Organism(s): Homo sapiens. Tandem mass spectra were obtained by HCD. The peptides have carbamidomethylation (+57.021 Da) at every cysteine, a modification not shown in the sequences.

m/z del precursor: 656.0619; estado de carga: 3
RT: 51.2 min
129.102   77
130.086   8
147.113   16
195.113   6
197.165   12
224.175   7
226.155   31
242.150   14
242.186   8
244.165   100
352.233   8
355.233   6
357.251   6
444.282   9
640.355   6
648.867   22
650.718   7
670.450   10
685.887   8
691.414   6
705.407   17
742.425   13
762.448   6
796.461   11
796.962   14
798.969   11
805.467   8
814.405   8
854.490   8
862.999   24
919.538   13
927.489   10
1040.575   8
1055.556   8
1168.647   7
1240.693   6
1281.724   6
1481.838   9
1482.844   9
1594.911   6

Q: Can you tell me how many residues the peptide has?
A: A total of 17 residues.

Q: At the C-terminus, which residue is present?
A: The residue is lysine (K).

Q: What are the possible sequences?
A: KLQILSLRDNDLISLPK (0.99)

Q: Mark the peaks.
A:
129.102,y1-H2O
130.086,y1-NH3
147.113,y1
224.175,b2-H2O
226.155,y2-H2O
242.150,internal LQ
242.186,b2
244.165,y2
352.233,b3-H2O
355.233,internal LQI
357.251,y3
444.282,y4
640.355,b11-NH3^2
648.867,b11^2
670.450,y6
685.887,y12^2
705.407,b12^2
742.425,y13^2
796.461,b14-H2O^2
796.962,b14-H2O^2 13C
798.969,y14^2
805.467,b14^2
854.490,y15-NH3^2
862.999,y15^2
919.538,y16^2

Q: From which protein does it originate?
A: Ras suppressor protein 1 (RSU1, Q15404), residues 158 to 174.